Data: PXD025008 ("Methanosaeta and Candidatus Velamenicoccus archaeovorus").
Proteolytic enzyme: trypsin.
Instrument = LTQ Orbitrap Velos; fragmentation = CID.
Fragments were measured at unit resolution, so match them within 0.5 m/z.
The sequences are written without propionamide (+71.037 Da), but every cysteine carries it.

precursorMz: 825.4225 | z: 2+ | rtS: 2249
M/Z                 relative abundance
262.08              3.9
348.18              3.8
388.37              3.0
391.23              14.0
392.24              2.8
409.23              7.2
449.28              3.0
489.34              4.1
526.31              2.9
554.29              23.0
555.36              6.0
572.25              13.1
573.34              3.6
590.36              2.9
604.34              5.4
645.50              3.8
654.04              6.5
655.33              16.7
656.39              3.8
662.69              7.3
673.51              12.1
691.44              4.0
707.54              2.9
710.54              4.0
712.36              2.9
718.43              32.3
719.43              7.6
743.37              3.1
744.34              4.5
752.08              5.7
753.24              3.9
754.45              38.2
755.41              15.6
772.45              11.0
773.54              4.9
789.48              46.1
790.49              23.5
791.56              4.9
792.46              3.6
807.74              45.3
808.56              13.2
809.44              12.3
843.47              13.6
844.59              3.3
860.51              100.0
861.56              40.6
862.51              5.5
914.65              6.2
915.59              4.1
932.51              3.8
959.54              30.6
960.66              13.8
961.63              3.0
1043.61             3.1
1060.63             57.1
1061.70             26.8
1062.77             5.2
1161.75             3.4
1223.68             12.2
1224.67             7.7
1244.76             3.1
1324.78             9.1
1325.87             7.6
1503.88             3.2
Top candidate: EPVTYTVAANDTLQK
Reliability: 0.99
Modified residues: none
Mass error: -0.2 ppm
Cleavages seen: 11 of 14
Measured neutral mass: 1648.830 Da
Identified fragments: 388.37 = y3, 409.23 = b4-H2O, 489.34 = y4, 572.25 = b5-H2O, 590.36 = b5, 604.34 = y5, 673.51 = b6-H2O, 691.44 = b6, 712.36 = y13++, 718.43 = y6, 719.43 = y6 isotope, 772.45 = b7-H2O or y7-NH3, 789.48 = y7, 790.49 = b7, 791.56 = b7 isotope, 843.47 = b8-H2O or y8-NH3, 860.51 = y8, 914.65 = b9-H2O, 915.59 = b9-H2O isotope, 932.51 = b9, 959.54 = y9, 960.66 = y9 isotope, 1043.61 = y10-NH3, 1060.63 = y10, 1061.70 = y10 isotope, 1161.75 = b11, 1223.68 = y11, 1224.67 = y11 isotope, 1244.76 = b12-H2O, 1324.78 = y12, 1325.87 = y12 isotope